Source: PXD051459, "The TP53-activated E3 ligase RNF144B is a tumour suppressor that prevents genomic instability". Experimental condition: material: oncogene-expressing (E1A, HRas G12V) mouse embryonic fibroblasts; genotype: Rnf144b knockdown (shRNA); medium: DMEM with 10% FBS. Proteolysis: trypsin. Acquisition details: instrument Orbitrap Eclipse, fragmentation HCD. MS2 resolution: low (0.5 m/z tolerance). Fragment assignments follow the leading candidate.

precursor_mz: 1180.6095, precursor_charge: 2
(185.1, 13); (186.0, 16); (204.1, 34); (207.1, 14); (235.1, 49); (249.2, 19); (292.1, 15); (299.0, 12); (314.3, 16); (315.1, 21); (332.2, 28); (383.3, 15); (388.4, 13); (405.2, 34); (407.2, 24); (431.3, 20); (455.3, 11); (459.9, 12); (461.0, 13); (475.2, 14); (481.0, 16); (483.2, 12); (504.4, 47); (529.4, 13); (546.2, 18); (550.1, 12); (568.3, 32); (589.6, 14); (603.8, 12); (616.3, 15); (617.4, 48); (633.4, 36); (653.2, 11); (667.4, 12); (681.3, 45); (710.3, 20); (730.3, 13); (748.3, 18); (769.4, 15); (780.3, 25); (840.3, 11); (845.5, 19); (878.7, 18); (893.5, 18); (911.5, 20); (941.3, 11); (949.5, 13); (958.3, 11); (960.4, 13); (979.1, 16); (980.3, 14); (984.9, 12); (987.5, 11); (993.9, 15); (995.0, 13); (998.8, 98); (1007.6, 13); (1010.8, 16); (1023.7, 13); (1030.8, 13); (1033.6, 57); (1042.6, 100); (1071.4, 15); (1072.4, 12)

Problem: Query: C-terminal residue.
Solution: K = lysine.

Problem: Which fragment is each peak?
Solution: y2 +GK at 204.1, y3 +Q at 332.2, y4 +V at 431.3, y5 +D at 546.2, y6 +S at 633.4, y7 +D at 748.3, y8 +Y at 911.5, y19^2+ at 1042.6, b5 at 568.3, b6 +L at 681.3, b7 +V at 780.3, b8 +L at 893.5, y2-H2O at 186.0, y3-H2O at 314.3, y3-NH3 at 315.1, y6-NH3 at 616.3, y7-H2O at 730.3, a2 at 249.2, a4 at 483.2

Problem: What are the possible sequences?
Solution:
* IYPHGLVLLDLQSYDSDVQGK (prob. 99%)

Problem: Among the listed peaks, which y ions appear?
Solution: y2, y3, y4, y5, y6, y7, y8 and y19.

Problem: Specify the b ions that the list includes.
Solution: b5, b6, b7 and b8.

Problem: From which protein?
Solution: Spermine synthase (Sms, P97355), residues 63 to 83.